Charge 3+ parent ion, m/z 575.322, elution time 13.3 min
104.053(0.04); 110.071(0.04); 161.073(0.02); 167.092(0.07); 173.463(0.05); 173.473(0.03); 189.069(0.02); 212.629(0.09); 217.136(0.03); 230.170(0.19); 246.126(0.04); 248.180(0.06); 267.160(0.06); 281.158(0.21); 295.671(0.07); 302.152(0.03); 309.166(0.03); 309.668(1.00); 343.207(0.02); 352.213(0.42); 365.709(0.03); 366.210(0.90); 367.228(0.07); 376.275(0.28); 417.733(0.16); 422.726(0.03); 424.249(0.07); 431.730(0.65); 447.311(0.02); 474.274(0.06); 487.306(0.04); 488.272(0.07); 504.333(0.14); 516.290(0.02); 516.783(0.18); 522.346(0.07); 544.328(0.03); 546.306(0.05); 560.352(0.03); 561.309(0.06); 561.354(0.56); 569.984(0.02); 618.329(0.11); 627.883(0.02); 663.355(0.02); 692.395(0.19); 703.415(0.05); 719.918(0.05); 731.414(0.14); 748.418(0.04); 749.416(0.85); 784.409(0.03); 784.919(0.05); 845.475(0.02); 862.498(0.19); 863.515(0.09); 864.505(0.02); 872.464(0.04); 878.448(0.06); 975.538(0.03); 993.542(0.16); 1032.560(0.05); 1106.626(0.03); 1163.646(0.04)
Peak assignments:
m/z 376.28: y1
m/z 504.33: y2
m/z 561.35: y3
m/z 692.40: y4
m/z 749.42: y5
m/z 862.50: y6
m/z 993.54: y7
m/z 1106.63: y8
m/z 1163.65: y9
m/z 424.25: b1
m/z 212.63: b1²⁺
m/z 561.31: b2
m/z 281.16: b2²⁺
m/z 618.33: b3
m/z 309.67: b3²⁺
m/z 731.41: b4
m/z 366.21: b4²⁺
m/z 431.73: b5²⁺
m/z 975.54: b6
m/z 488.27: b6²⁺
m/z 1032.56: b7
m/z 516.78: b7²⁺
m/z 487.31: y2-NH3
m/z 544.33: y3-NH3
m/z 845.48: y6-NH3
m/z 422.73: b5-H2O²⁺
m/z 703.42: a4
m/z 161.07: int. GM-CO
m/z 189.07: int. GM
m/z 302.15: int. GIM
m/z 104.05: imm M
m/z 110.07: imm H
m/z 230.17: intact tag
ID: (tmt)-H(cam)HGIMIGMGQK(tmt), 0.65 / (tmt)-HH(cam)GIMIGMGQK(tmt), 0.25
The fragments leave the site open.
Neutral mass: 1722.944 Da

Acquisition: This sample is of Thermochaetoides thermophila origin. The protease here was trypsin. Recorded with HCD fragmentation (instrument: Q Exactive Plus).